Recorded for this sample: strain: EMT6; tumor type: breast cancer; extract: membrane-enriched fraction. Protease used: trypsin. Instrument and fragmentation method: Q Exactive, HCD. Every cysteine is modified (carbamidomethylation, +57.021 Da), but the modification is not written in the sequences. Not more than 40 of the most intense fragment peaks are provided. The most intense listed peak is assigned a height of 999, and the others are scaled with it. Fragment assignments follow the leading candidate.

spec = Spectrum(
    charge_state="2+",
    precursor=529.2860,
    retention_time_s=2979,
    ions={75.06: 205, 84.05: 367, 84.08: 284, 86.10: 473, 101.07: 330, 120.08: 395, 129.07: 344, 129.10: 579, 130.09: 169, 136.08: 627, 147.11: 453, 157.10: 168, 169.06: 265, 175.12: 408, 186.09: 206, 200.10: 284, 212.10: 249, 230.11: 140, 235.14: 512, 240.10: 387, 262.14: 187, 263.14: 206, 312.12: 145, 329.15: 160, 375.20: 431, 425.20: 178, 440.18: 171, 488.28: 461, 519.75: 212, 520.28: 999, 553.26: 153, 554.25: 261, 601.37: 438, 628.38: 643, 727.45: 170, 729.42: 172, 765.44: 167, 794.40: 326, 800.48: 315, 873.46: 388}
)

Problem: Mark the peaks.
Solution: y1 +R (175.12), y3 +AE (375.20), y4 +L (488.28), y5 +L (601.37), y6 +Q (729.42), b3 +QEA (329.15), b2-H2O (240.10), b3-NH3 (312.12), b4-NH3 (440.18), b5-NH3 (553.26), a1 (101.07), a2 (230.11), p-H2O++ (520.28), immonium E-H2O (84.05), immonium L/I (86.10)

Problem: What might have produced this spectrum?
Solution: QEAQLLAER
Confidence in the match: almost certain

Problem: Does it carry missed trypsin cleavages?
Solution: Count: 0.